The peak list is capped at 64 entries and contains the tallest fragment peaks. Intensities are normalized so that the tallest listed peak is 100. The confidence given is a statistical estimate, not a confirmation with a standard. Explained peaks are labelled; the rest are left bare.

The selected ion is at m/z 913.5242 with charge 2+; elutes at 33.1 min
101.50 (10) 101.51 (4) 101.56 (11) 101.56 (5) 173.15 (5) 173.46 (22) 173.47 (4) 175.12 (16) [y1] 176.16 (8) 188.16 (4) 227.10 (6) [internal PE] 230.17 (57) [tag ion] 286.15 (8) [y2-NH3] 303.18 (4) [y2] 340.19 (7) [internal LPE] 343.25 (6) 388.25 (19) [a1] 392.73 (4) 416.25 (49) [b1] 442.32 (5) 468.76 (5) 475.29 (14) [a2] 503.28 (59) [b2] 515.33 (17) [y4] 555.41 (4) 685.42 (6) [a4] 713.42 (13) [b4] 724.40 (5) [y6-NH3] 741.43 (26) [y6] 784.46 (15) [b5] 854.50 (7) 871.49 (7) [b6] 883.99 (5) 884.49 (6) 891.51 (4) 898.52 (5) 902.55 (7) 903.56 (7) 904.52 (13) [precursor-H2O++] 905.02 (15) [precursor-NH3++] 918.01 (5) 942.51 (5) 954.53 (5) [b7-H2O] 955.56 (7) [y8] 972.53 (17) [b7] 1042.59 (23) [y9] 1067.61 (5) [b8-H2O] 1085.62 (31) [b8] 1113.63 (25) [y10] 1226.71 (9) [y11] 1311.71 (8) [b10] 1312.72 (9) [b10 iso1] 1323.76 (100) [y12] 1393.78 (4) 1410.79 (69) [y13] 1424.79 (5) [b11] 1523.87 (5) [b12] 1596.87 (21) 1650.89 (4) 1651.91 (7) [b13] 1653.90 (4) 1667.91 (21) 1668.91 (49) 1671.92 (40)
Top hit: [TMT6plex]-WSPIASTLPELVQR (prob. 0.99)
Formula: C81[13C]4H137N20[15N]O23 | Explained intensity: 70% | From protein: Dynactin subunit 2 (DCTN2, Q13561) | Protein positions: 319-332

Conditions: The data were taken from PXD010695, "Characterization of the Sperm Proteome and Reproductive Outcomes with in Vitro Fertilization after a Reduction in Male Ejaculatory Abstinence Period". Species of origin: Homo sapiens. Recorded for this sample: material: sperm from semen; clinical group: normal. Digestion enzyme: trypsin. Instrument: Orbitrap Fusion (fragmentation by HCD).